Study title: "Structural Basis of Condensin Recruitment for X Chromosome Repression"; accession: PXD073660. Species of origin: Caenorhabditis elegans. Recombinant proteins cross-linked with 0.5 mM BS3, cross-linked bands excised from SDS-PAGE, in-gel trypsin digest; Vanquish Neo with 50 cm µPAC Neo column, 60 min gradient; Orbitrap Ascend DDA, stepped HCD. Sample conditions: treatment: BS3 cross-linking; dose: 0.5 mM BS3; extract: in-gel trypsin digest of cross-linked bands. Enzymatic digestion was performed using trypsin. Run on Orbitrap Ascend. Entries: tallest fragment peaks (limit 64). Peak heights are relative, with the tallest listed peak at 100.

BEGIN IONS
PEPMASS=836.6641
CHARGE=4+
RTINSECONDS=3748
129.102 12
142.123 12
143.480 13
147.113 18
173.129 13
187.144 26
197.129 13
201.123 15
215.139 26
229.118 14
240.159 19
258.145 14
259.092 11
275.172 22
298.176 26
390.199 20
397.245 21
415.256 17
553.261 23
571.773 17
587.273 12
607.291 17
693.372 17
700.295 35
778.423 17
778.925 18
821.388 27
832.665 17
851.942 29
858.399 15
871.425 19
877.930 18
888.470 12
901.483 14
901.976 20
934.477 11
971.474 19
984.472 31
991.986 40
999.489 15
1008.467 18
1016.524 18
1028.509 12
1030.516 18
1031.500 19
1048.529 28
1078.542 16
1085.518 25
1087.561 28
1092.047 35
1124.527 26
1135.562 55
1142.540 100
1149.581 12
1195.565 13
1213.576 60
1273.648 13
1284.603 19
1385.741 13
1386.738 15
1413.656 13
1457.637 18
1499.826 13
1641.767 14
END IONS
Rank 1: MEAMIEKAGLSSIDLLALDEDVQGQVSESHK
Estimated confidence: 0.90
PTMs: none
Molecular formula: C141H235N37O52S2
Calculated mass: 3342.6323 Da
Error: -1.5 ppm
Matched intensity: 34%
Backbone bonds with an ion: 14 of 30
Protein: Zinc finger protein sdc-3 (sdc-3, P34706)
Protein's organism: Caenorhabditis elegans
Neutral mass: 3342.627 Da
Cleavage: one end was not made by the enzyme
Order not shown by the fragments: M1-E2, A3-L10, A17-L18, D19-E20, D21-V22, G24-V26, S27-H30
Peak labels:
| m/z | ion |
|---|---|
| 1213.576 | y11 |
| 1135.562 | y21++ |
| 991.986 | y18++ |
| 1092.047 | y20++ |
| 851.942 | b16++ |
| 1048.529 | y19++ |
| 821.388 | y15++ |
| 871.425 | y8 |
| 1457.637 | y13 |
| 877.930 | y16++ |
| 147.113 | y1 |
| 607.291 | y11++ |
| 999.489 | y9 |
| 1641.767 | y15 |
| 258.145 | int GLS |
| 1195.565 | y11-H2O |
| 587.273 | y5 |
| 129.102 | y1-H2O |
| 1028.509 | y29+++ |
| 934.477 | y17++ |